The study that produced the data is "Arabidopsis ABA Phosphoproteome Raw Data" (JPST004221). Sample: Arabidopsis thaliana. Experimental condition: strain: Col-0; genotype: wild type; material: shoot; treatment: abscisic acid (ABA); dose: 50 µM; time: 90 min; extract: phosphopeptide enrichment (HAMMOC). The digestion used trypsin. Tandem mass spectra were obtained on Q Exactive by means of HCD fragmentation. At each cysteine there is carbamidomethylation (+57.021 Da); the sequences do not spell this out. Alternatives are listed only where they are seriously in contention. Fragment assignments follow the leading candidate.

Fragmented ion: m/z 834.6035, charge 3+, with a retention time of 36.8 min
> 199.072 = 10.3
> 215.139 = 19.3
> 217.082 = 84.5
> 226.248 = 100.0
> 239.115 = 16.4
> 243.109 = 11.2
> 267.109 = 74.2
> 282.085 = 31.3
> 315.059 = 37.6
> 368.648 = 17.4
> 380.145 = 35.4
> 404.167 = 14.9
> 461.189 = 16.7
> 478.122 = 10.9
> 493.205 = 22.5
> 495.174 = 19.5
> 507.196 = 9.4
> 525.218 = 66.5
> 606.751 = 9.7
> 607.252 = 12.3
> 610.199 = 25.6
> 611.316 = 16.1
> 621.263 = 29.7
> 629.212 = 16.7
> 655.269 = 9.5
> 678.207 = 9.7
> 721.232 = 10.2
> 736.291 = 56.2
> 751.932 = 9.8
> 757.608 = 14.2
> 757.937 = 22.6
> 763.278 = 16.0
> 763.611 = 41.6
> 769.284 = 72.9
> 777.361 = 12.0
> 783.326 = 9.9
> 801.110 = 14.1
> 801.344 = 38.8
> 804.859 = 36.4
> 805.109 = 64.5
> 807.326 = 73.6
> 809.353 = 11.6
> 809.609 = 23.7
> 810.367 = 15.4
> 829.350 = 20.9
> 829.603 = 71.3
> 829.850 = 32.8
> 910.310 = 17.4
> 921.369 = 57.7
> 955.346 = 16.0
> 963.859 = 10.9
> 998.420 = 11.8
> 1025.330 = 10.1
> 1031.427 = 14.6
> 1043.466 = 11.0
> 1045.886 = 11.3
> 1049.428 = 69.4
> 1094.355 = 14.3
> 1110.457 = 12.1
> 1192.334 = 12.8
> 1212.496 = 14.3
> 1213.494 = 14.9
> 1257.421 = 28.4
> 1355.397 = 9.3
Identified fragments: 217.082 y2-H3PO4, 239.115 a2, 243.109 internal-NQ, 267.109 b2, 315.059 y2, 368.648 b6++, 380.145 y3-H3PO4, 404.167 b7++, 461.189 b8++, 478.122 y3, 493.205 b4, 495.174 y4-H3PO4, 525.218 b9++, 606.751 b10++, 607.252 b10++ isotope, 610.199 y5-H3PO4, 621.263 b5, 655.269 internal-PEQDAN, 736.291 b6, 807.326 b7, 910.310 y8-H3PO4, 921.369 b8, 963.859 b17-H3PO4++, 1025.330 y9-H3PO4, 1031.427 b9-H2O, 1049.428 b9, 1192.334 y10-H3PO4, 1212.496 b10, 1213.494 b10 isotope, 1355.397 y11-H3PO4
Best candidate: HEPEQDANQYS[+79.9663]DGNEDDYS[+79.9663]E
Confidence in the match: 0.95
Chemical formula: C94H130N26O51P2
Error: +1.3 ppm
Matched intensity: 51%
Backbone bonds with an ion: 10 of 19
Measured neutral mass: 2500.789 Da
Residues the ladder does not order: H1-E2, P3-E4, S11-D17, S19-E20